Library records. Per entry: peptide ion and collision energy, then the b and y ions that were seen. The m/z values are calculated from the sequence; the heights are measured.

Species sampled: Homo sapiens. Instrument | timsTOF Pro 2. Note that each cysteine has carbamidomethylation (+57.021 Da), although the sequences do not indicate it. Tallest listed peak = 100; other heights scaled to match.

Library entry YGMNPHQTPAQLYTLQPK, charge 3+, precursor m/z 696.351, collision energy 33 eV
244.166	16 "y2"
352.133	16 "b3"
372.224	8 "y3"
375.213	36 "y6(2+)"
465.200	32 "b8(2+)"
466.175	18 "b4"
485.308	11 "y4"
513.727	25 "b9(2+)"
549.245	43 "b10(2+)"
563.228	54 "b5"
579.830	32 "y10(2+)"
586.356	21 "y5"
613.275	29 "b11(2+)"
630.353	21 "y11(2+)"
669.817	27 "b12(2+)"
700.287	24 "b6"
749.419	79 "y6"
751.348	15 "b13(2+)"
762.912	22 "y13(2+)"
801.872	22 "b14(2+)"
811.438	28 "y14(2+)"
828.346	14 "b7"
858.414	31 "b15(2+)"
862.503	100 "y7"
868.460	12 "y15(2+)"
929.393	27 "b8"
933.980	28 "y16(2+)"
962.491	21 "y17(2+)"
990.562	28 "y8"
1026.446	15 "b9"
1061.599	29 "y9"
1097.483	31 "b10"
1158.652	8 "y10"
1225.542	16 "b11"
1259.699	9 "y11"
1338.626	10 "b12"
1387.758	10 "y12"

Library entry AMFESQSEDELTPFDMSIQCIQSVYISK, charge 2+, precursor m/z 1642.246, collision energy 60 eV
510.292	100 "y4"
566.228	94 "b5"
609.361	85 "y5"
694.286	53 "b6"
696.393	26 "y6"
781.319	66 "b7"
824.451	53 "y7"
910.361	11 "b8"
937.535	48 "y8"
1097.566	72 "y9"
1154.431	76 "b10"
1225.625	40 "y10"
1267.515	78 "b11"
1338.709	10 "y11"
1368.562	61 "b12"
1425.741	11 "y12"

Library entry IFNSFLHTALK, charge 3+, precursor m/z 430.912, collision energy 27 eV
260.197	72 "y2"
331.234	100 "y3"
375.203	6 "b3"
432.282	70 "y4"
458.766	89 "y8(2+)"
515.788	38 "y9(2+)"
569.341	62 "y5"
609.303	47 "b5"
682.425	60 "y6"
829.493	34 "y7"
916.525	91 "y8"
1030.568	45 "y9"

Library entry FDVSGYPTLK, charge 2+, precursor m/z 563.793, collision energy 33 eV
260.197	17 "y2"
263.103	10 "b2"
361.245	19 "y3"
362.171	32 "b3"
449.203	10 "b4"
458.297	25 "y4"
506.225	14 "b5"
621.361	14 "y5"
669.288	5 "b6"
678.382	36 "y6"
765.414	100 "y7"
864.483	24 "y8"
979.509	14 "y9"

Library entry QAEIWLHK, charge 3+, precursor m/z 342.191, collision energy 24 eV
284.172	72 "y2"
329.146	69 "b3"
397.256	93 "y3"
413.235	7 "y6(2+)"
442.230	35 "b4"
583.335	100 "y4"
696.419	30 "y5"
825.462	24 "y6"

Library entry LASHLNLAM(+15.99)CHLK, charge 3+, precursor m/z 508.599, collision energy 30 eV
260.197	56 "y2"
375.219	69 "b7(2+)"
397.256	20 "y3"
409.219	31 "b4"
444.725	55 "y7(2+)"
522.303	30 "b5"
557.286	39 "y4"
558.289	52 "y9(2+)"
626.818	100 "y10(2+)"
636.346	27 "b6"
670.334	90 "y11(2+)"
689.342	40 "b12(2+)"
704.322	36 "y5"
705.853	37 "y12(2+)"
749.430	45 "b7"
775.359	66 "y6"
820.468	41 "b8"
888.443	17 "y7"
1002.486	71 "y8"
1115.570	13 "y9"

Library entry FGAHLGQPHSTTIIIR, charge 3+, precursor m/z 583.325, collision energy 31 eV
413.193	25 "b4"
470.782	36 "y8(2+)"
473.238	48 "b9(2+)"
514.371	27 "y4"
519.309	62 "y9(2+)"
526.277	41 "b5"
567.278	22 "b11(2+)"
583.299	15 "b6"
611.849	100 "y11(2+)"
668.391	51 "y12(2+)"
674.344	27 "b13(2+)"
711.357	23 "b7"
716.466	56 "y6"
736.920	24 "y13(2+)"
772.439	38 "y14(2+)"
803.499	57 "y7"
808.410	21 "b8"
940.557	26 "y8"
1037.610	13 "y9"
1165.669	36 "y10"

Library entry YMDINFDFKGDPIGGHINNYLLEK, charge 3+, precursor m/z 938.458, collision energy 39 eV
410.138	52 "b3"
502.324	100 "y4"
523.222	50 "b4"
629.333	74 "y11(2+)"
665.387	43 "y5"
673.790	92 "b11(2+)"
722.316	46 "b12(2+)"
734.401	83 "y13(2+)"
779.430	43 "y6"
784.333	14 "b6"
835.880	38 "b15(2+)"
893.473	37 "y7"
899.360	46 "b7"
1006.557	32 "y8"
1015.521	59 "y18(2+)"
1089.055	48 "y19(2+)"
1143.616	54 "y9"
1146.076	69 "y20(2+)"
1174.524	26 "b9"
1202.618	52 "y21(2+)"
1334.131	47 "b23(2+)"

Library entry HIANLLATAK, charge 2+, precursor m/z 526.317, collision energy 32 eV
319.198	32 "y3"
322.187	54 "b3"
390.235	31 "y4"
436.230	41 "b4"
549.314	43 "b5"
616.403	30 "y6"
662.398	100 "b6"
730.446	38 "y7"
733.436	42 "b7"
801.483	5 "y8"
834.483	17 "b8"
914.567	29 "y9"

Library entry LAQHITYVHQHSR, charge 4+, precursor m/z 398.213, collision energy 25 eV
313.187	17 "b3"
382.202	33 "y6(2+)"
399.210	9 "y3"
450.246	26 "b4"
463.733	33 "y7(2+)"
514.257	23 "y8(2+)"
527.268	30 "y4"
570.799	31 "y9(2+)"
639.329	35 "y10(2+)"
664.327	100 "y5"
664.378	18 "b6"
763.396	34 "y6"
926.459	13 "y7"
1027.507	34 "y8"
1140.591	24 "y9"
1405.708	2 "y11"

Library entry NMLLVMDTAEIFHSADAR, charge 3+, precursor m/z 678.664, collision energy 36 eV
246.091	40 "b2"
246.156	56 "y2"
359.175	82 "b3"
361.183	52 "y3"
472.259	36 "b4"
519.252	86 "y5"
523.257	48 "y9(2+)"
558.775	65 "y10(2+)"
571.327	20 "b5"
609.299	35 "y11(2+)"
656.311	51 "y6"
666.813	67 "y12(2+)"
702.368	21 "b6"
732.333	37 "y13(2+)"
781.867	43 "y14(2+)"
803.379	46 "y7"
838.409	100 "y15(2+)"
894.918	66 "b16(2+)"
894.951	45 "y16(2+)"
916.464	43 "y8"
918.442	53 "b8"
960.471	38 "y17(2+)"
989.479	10 "b9"
1045.506	48 "y9"
1116.543	35 "y10"
1118.522	23 "b10"
1217.591	40 "y11"
1332.618	23 "y12"